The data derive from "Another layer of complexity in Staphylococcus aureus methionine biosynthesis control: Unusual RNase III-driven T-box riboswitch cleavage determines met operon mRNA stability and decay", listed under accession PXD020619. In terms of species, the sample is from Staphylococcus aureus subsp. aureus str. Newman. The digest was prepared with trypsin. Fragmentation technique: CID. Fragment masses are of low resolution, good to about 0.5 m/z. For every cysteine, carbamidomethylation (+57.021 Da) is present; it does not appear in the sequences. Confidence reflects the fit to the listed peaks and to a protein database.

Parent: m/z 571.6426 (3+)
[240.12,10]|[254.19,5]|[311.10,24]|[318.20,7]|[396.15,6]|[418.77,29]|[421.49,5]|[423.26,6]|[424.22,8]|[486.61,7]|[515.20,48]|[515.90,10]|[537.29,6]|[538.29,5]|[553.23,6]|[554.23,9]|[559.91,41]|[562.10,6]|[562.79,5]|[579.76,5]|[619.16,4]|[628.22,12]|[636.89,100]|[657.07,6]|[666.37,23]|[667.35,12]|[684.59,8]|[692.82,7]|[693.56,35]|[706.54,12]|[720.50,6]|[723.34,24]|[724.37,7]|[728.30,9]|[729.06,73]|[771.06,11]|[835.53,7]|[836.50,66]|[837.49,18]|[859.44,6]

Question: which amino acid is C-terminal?
The residue is lysine (K).

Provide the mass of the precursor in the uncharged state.
1711.906 Da, obtained as 3 × (m/z − 1.00728).

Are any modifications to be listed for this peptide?
Yes, modified as follows: a heavy SILAC label on K8 and a heavy SILAC label on K15.

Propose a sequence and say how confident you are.
QQALNEGK[+8.0142]PENIVEK[+8.0142] (confident, 99%)

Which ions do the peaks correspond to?
836.50 is y7+, 418.77 is y7++, 515.20 is y9++, 579.76 is y10++, 636.89 is y11++, 693.56 is y12++, 729.06 is y13++, 240.12 is b2-NH3+, 311.10 is b3-NH3+, 423.26 is b4-H2O+, 424.22 is b4-NH3+, 537.29 is b5-H2O+, 723.34 is b7-H2O+, 859.44 is b8-H2O+, 706.54 is b13-H2O++, 771.06 is b14-H2O++, 837.49 is y7+ M+1

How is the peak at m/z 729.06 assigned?
Assignment for m/z 729.06: y13++, i.e. the last 13 residues (ALNEGKPENIVEK), charge 2+.

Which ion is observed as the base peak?
The signal at m/z 636.89 is annotated y11++: the last 11 residues (NEGKPENIVEK), charge 2+.

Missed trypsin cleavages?
None present.